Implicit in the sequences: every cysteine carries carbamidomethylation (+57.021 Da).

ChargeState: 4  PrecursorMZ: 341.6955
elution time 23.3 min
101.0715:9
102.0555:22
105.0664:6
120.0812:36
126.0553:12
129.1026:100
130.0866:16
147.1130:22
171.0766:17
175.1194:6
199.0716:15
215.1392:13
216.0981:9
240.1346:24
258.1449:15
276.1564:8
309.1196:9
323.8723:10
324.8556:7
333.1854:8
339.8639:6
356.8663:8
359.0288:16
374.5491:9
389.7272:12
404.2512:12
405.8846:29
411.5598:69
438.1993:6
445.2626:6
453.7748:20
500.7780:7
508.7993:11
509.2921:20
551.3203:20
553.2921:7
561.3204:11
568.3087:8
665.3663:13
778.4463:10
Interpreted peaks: y1 = 147.1130 | y2 = 276.1564 | y3 = 404.2512 | y4 = 551.3203 | y5 = 665.3663 | y5^2 = 333.1854 | y6 = 778.4463 | y6^2 = 389.7272 | y7^2 = 453.7748 | y9^2 = 561.3204 | y9^3 = 374.5491 | y1-18 = 129.1026 | y1-17 = 130.0866 | y2-18 = 258.1449 | y7-17^2 = 445.2626 | y8-18^2 = 508.7993 | y8-17^2 = 509.2921 | b5-18 = 568.3087 | a2 = 215.1392 | int(SQ) = 216.0981 | imm(Q) = 101.0715 | imm(E) = 102.0555 | imm(F) = 120.0812
Best match: IESQKLNFKEK
Chance of being right: 99%
Molecular formula: C61H102N16O19 | Calculated monoisotopic mass: 1362.7507 Da | Precursor error: +1.6 ppm | Share of listed intensity explained: 62% | Bonds covered: 8 of 10 | Protein: Microtubule-associated protein 4 (MAP4, P27816) | Order not fixed by the main ion series: I1-E2, S3-Q4

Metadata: Sample origin: Homo sapiens. Cleavage enzyme: trypsin. Fragmentation method: HCD.